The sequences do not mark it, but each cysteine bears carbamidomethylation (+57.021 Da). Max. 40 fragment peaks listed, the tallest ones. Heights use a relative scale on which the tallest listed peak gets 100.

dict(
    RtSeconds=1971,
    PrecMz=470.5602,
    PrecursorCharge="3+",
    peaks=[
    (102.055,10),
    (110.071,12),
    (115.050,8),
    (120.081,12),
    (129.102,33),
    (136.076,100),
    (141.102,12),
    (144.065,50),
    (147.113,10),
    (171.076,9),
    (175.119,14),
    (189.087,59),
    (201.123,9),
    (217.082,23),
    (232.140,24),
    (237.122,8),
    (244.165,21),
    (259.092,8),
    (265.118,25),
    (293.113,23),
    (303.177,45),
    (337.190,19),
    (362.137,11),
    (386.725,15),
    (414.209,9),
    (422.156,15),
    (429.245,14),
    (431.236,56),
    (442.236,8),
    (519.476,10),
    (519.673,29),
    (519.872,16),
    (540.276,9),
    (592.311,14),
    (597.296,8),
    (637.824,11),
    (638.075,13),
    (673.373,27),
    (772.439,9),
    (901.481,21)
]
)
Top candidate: DTYEEVK(+114.04)QAGR
Confidence in the match: 0.99
Modifications: a diglycine remnant of ubiquitin on K7
Formula: C58H92N18O23
Theoretical neutral mass: 1408.6583 Da
Share of listed intensity explained: 65%
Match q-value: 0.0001
Precursor neutral mass: 1408.659 Da
Peak assignments: 136.076 Y immonium | 189.087 a2 | 431.236 y4 | 303.177 y3 | 673.373 y5 | 265.118 TY internal | 232.140 y2 | 293.113 YE internal | 217.082 b2 | 901.481 y7 | 337.190 y5++ | 386.725 y6++ | 422.156 YEE internal | 175.119 y1 | 362.137 b3-H2O | 102.055 E immonium | 772.439 y6 | 414.209 y4-NH3 | 442.236 y7-H2O++ | 237.122 TY-CO internal | 597.296 y9++ | 259.092 EE internal

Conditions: Derived from Mus musculus. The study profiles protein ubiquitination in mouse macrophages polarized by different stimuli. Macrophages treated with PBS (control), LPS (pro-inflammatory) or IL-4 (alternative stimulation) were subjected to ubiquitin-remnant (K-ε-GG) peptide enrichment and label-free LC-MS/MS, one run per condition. Protease used: trypsin. The instrument in this experiment was Q Exactive; ions were fragmented by HCD.